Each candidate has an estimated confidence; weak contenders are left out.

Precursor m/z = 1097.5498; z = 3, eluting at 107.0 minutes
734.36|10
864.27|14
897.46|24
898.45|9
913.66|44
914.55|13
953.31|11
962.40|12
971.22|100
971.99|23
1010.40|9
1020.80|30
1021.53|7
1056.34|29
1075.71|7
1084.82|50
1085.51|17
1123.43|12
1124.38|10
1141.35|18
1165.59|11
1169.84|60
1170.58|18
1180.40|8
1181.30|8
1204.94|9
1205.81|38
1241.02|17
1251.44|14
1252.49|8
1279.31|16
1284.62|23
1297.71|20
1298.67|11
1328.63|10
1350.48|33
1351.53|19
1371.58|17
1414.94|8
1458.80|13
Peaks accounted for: {"734.36": "y4", "864.27": "b9-H2O", "913.66": "y13²⁺", "953.31": "b10", "962.40": "y6", "971.22": "y14²⁺", "1010.40": "b11", "1020.80": "y15²⁺", "1056.34": "y16²⁺", "1084.82": "y17²⁺", "1123.43": "b12", "1124.38": "b12 iso1", "1141.35": "y18²⁺", "1169.84": "y19²⁺", "1180.40": "b13", "1181.30": "b13 iso1", "1204.94": "y20²⁺", "1241.02": "y21²⁺", "1251.44": "b14", "1252.49": "b14 iso1", "1279.31": "b25²⁺", "1284.62": "y22²⁺", "1350.48": "b15", "1351.53": "b15 iso1", "1371.58": "y24²⁺", "1414.94": "y25²⁺"}
Best hit: [Acetyl]-MDSSSSSSAAGLGAVDPQLQHFIEVETQK[TMT6plex]
How sure: 0.99
PTMs: acetylation on the N-terminus and a TMT 6/10/11-plex tag on K29
Calculated monoisotopic mass: 3289.5975 Da
Bonds covered: 14 of 28
From protein: Mitochondrial import inner membrane translocase subunit Tim8 A (TIMM8A, O60220)
Precursor neutral mass: 3289.628 Da

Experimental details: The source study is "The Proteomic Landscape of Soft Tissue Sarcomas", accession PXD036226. Organism(s): Homo sapiens. Proteomic profiling of formalin-fixed paraffin-embedded tumour specimens from 321 soft tissue sarcoma patients across 11 histological subtypes, to find molecular subgroups and prognostic signatures. Samples were multiplexed with TMT 11-plex alongside a pooled reference channel and fractionated, so each run holds a mix of patients. FFPE deparaffinisation, heat lysis, FASP trypsin digestion, TMT 11-plex labelling with pooled reference (131C), high-pH reversed-phase fractionation into 10 fractions, nanoLC on C18 50 cm, Orbitrap Fusion Lumos SPS-MS3. Sample conditions: material: formalin-fixed paraffin-embedded tumour tissue; clinical group: soft tissue sarcoma; mixed: 10 sarcoma patient samples plus pooled reference; fraction: high-pH fraction 05. Digestion was done with trypsin. Fragmentation was carried out by CID, with Orbitrap Fusion Lumos as the instrument. Fragments were measured at unit resolution, so match them within 0.5 m/z.